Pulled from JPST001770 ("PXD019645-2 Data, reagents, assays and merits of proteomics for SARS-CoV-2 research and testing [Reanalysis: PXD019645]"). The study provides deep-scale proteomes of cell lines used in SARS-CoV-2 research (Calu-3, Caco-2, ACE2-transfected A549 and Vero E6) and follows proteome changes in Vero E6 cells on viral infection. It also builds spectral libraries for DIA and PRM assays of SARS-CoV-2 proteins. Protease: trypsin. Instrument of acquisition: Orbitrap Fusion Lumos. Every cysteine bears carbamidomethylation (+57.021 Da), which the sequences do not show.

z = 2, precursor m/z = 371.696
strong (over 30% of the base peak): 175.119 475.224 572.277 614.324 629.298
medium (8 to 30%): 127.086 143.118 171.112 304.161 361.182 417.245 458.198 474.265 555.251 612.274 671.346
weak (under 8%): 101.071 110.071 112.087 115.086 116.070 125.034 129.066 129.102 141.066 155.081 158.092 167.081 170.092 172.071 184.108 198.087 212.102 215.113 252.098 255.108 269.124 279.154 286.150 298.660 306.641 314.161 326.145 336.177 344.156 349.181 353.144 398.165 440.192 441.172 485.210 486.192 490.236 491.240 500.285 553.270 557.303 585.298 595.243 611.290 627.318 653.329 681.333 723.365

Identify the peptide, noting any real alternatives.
{"LGPNGER": "99%"}

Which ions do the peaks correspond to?
112.087 (imm. R-NH3); 127.086 (GP-CO internal); 143.118 (a2); 155.081 (GP internal); 158.092 (y1-NH3); 171.112 (b2); 172.071 (NG internal); 175.119 (y1); 184.108 (PN-CO internal); 212.102 (PN internal); 269.124 (GPN internal); 286.150 (y2-H2O); 304.161 (y2); 306.641 (y6-NH3^2); 326.145 (GPNG internal); 344.156 (y3-NH3); 361.182 (y3); 398.165 (PNGE internal); 458.198 (y4-NH3); 475.224 (y4); 555.251 (y5-NH3); 572.277 (y5); 611.290 (y6-H2O); 612.274 (y6-NH3); 629.298 (y6)

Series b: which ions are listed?
b2.